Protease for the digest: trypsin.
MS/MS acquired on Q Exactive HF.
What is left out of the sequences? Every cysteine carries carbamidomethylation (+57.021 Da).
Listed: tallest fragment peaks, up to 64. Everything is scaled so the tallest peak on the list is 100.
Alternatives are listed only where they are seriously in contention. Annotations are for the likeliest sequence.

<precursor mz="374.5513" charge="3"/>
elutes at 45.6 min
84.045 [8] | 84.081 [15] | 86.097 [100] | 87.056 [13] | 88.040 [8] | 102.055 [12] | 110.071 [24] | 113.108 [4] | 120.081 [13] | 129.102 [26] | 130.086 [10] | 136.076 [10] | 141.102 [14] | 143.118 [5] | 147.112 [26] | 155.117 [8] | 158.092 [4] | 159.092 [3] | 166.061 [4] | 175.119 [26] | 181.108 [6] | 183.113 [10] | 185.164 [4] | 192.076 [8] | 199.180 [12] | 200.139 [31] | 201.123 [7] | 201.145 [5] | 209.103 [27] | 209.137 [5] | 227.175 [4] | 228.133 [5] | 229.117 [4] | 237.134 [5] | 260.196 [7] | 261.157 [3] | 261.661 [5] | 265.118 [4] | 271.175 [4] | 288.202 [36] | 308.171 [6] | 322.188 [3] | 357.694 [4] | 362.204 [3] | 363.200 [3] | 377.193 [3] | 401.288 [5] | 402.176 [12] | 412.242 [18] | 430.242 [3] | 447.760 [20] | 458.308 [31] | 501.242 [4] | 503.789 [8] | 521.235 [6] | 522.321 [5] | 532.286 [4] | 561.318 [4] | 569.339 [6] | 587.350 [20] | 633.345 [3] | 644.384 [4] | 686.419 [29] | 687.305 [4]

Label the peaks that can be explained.
imm(E-H2O) at 84.045; imm(L/I) at 86.097; a1 at 87.056; imm(E) at 102.055; imm(H) at 110.071; y1-NH3 at 158.092; y1 at 175.119; int. AH-CO at 181.108; int. LL-CO at 199.180; a2 at 200.139; int. VE-CO at 201.123; y3++ at 201.145; int. AH at 209.103; int. HV-CO at 209.137; int. LL at 227.175; b2 at 228.133; int. VE at 229.117; int. HV at 237.134; a3 at 271.175; y2 at 288.202; int. AHV at 308.171; int. LAH at 322.188; y3 at 401.288; y7++ at 412.242; y8++ at 447.760; y4 at 458.308; y5-H2O at 569.339; y5 at 587.350; y6 at 686.419

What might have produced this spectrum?
NLAHVEGLLR 0.99

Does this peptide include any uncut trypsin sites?
The peptide contains none.

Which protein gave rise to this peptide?
26S proteasome non-ATPase regulatory subunit 6 (100123673, A0A7M7LK01), residues 274 to 283.